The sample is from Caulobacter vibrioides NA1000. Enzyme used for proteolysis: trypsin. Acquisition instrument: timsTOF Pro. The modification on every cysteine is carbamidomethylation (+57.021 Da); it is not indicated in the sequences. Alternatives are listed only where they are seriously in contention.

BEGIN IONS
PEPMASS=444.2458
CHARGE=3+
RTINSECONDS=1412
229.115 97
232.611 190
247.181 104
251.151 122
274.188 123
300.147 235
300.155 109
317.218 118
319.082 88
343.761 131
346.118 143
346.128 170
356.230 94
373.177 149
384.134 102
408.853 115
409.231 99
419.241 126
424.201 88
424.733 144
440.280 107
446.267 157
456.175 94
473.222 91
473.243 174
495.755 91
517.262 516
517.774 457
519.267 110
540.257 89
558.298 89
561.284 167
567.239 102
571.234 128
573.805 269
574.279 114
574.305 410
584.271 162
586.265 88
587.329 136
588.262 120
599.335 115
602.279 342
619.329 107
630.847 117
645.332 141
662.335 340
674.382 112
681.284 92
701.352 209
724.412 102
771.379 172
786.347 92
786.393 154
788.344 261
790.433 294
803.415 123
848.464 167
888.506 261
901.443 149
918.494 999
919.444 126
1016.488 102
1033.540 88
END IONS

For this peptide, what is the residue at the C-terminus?
Lysine, i.e. K.

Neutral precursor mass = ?
Take the m/z, subtract 1.00728, multiply what remains by 3, and you get 1329.716 Da.

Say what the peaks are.
- 317.218: y3
- 446.267: y4
- 561.284: y5
- 662.335: y6
- 790.433: y7
- 918.494: y9
- 517.262: y10++
- 573.805: y11++
- 1016.488: y10-NH3
- 300.155: IDA internal

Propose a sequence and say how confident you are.
1) ALIDAGKTDEAVK [0.99]

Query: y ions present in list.
y3, y4, y5, y6, y7, y9, y10 and y11.

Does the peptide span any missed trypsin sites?
Uncut after K7; total 1.